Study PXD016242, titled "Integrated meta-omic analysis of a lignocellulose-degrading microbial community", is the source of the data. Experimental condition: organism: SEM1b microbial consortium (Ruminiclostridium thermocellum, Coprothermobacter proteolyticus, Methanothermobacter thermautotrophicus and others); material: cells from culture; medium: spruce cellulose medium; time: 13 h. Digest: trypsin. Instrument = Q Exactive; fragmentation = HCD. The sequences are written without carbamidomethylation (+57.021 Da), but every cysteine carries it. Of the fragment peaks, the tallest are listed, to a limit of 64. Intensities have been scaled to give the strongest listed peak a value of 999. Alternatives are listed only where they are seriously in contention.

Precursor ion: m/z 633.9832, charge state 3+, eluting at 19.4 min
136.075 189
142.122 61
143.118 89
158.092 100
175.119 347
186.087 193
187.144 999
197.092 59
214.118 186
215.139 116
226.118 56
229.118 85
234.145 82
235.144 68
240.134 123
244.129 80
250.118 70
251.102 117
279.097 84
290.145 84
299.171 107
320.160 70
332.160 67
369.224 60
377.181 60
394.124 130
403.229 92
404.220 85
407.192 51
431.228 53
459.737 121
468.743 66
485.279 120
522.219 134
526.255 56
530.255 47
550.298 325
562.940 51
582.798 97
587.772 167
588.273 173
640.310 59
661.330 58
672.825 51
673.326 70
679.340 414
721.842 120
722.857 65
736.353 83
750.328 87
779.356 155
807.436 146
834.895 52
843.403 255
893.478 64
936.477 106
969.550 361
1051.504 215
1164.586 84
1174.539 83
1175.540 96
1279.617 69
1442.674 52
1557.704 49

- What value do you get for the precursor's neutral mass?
  In daltons, 1898.928, from (m/z − 1.00728) × 3.

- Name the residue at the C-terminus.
  R, arginine.

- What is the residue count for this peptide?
  15 residues long.

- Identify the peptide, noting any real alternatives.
  TIKDYDIDEKEFLDR, probability 99%

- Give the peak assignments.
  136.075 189 Y immonium
142.122 61 none
143.118 89 none
158.092 100 y(1)-17
175.119 347 y(1)
186.087 193 none
187.144 999 a(2)
197.092 59 none
214.118 186 none
215.139 116 b(2)
226.118 56 none
229.118 85 internal-DI
234.145 82 none
235.144 68 none
240.134 123 none
244.129 80 internal-KD
250.118 70 none
251.102 117 internal-DY-28
279.097 84 internal-DY
290.145 84 y(2)
299.171 107 none
320.160 70 none
332.160 67 none
369.224 60 none
377.181 60 none
394.124 130 internal-DYD
403.229 92 y(3)
404.220 85 y(6)^2
407.192 51 internal-KDY
431.228 53 none
459.737 121 y(7)-18^2
468.743 66 y(7)^2
485.279 120 none
522.219 134 internal-KDYD
526.255 56 y(8)^2
530.255 47 none
550.298 325 y(4)
562.940 51 none
582.798 97 y(9)^2
587.772 167 none
588.273 173 none
640.310 59 y(10)^2
661.330 58 y(5)-18
672.825 51 none
673.326 70 none
679.340 414 y(5)
721.842 120 y(11)^2
722.857 65 none
736.353 83 b(6)
750.328 87 none
779.356 155 y(12)^2
807.436 146 y(6)
834.895 52 y(13)-17^2
843.403 255 y(13)^2
893.478 64 none
936.477 106 y(7)
969.550 361 none
1051.504 215 y(8)
1164.586 84 y(9)
1174.539 83 none
1175.540 96 none
1279.617 69 y(10)
1442.674 52 y(11)
1557.704 49 y(12)

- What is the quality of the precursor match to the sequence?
  Since the calculated m/z is 633.9827, the error works out to +0.8 ppm.

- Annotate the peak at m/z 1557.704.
  What appears at m/z 1557.704 is y(12), namely the last 12 residues (DYDIDEKEFLDR), charge 1+.

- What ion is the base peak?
  Ion a(2) is the peak at m/z 187.144: the first 2 residues (TI), charge 1+, minus CO.

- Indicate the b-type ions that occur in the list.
  b2 and b6.